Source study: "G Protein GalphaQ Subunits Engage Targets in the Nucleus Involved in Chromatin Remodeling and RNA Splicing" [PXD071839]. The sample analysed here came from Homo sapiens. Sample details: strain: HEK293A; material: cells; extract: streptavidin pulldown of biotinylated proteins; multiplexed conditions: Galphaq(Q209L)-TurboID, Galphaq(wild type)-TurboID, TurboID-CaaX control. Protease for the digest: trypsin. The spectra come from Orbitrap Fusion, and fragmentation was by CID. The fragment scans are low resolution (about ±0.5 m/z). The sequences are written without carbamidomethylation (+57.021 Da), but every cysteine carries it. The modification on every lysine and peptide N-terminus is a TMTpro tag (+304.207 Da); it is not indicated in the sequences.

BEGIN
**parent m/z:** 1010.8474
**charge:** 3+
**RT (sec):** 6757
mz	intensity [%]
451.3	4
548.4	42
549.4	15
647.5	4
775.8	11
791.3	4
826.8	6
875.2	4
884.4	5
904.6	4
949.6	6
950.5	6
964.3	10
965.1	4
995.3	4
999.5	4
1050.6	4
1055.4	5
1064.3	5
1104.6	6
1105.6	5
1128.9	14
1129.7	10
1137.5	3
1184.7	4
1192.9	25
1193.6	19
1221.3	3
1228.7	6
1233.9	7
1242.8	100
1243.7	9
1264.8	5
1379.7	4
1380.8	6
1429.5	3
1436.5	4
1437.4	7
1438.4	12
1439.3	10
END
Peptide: GEEETVTTLDYSHCSLEQVPK - 99%
Modifications: only the fixed ones; Calculated mass: 3029.5149 Da; Precursor mass error: +1.8 ppm; Explained intensity: 40%; Bonds covered: 9 of 20; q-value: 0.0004; Observed mass: 3029.520 Da; Order not shown by the fragments: G1-V6, T8-D10, Y11-C14, S15-L16
Peak annotations:
y1	451.3
y2	548.4
y3	647.5
y4	775.8
y5	904.6
y7	1104.6
y11++	826.8
b6	949.6
b7	1050.6
b10	1379.7
b14++	964.3
b16++	1064.3
b17++	1128.9
b18++	1192.9
y2 M+1	549.4
y7 M+1	1105.6